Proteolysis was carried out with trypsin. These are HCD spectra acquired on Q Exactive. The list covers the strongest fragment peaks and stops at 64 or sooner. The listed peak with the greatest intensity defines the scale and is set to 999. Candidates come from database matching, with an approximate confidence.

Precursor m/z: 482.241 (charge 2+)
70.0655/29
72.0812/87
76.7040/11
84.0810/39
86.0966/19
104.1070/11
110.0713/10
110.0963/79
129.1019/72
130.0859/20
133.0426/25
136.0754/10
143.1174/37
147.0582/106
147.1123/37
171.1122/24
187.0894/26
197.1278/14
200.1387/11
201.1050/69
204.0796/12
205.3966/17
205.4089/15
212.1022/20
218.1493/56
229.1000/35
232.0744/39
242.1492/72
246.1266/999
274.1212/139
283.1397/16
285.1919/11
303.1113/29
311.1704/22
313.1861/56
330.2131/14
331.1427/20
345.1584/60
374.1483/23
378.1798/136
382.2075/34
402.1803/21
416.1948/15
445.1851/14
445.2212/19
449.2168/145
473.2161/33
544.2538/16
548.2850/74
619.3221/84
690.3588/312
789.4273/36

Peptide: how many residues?
Number of residues: 9.

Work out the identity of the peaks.
147.1123 y1 +K; 218.1493 y2 +A; 378.1798 y3 +C(+57.02); 449.2168 y4 +A; 548.2850 y5 +V; 619.3221 y6 +A; 690.3588 y7 +A; 789.4273 y8 +V; 274.1212 b2 +(+43.01)-MV; 345.1584 b3 +A; 416.1948 b4 +A; 129.1019 y1-H2O; 130.0859 y1-NH3; 200.1387 y2-H2O; 147.0582 a1; 246.1266 a2; 143.1174 internal VA-CO; 171.1122 internal VA; 204.0796 internal AC(+57.02)-CO; 232.0744 internal AC(+57.02); 242.1492 internal VAA; 303.1113 internal AC(+57.02)A; 313.1861 internal AAVA; 331.1427 internal VAC(+57.02); 402.1803 internal AVAC(+57.02); 72.0812 Imm-V; 84.0810 Imm-K-NH3; 133.0426 Imm-C(cam)

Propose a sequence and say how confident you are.
(+43.01)-MVAAVAC(+57.02)AK [0.85]

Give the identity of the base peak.
m/z 246.1266 represents a2, namely the first 2 residues (MV), charge 1+, minus CO.

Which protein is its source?
Methylcrotonoyl-CoA carboxylase beta chain, mitochondrial (Mccc2, Q3ULD5), residues 425 to 433.

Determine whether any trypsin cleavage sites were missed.
None were missed.

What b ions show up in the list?
b2, b3 and b4.